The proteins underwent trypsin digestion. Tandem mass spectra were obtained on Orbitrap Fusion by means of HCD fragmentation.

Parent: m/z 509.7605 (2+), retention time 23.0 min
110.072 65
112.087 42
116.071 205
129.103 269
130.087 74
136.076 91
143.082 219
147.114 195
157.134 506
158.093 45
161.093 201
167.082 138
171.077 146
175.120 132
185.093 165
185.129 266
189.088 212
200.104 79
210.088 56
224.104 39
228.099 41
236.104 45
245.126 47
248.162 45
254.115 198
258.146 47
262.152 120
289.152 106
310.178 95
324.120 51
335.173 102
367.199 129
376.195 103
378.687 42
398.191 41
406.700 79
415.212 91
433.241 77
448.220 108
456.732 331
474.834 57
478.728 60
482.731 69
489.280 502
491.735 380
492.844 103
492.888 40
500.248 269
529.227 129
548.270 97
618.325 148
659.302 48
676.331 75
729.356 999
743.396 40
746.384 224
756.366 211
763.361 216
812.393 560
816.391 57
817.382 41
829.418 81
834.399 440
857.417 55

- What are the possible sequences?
  ALASQDGTQK - 99%

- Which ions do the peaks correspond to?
  - 157.13: a2
- 834.40: y8
- 129.10: y1-H2O
- 185.13: b2
- 763.36: y7
- 147.11: y1
- 548.27: y5
- 433.24: y4
- 676.33: y6
- 130.09: y1-NH3
- 816.39: y8-H2O
- 659.30: y6-NH3
- 258.15: y2-NH3

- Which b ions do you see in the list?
  b2.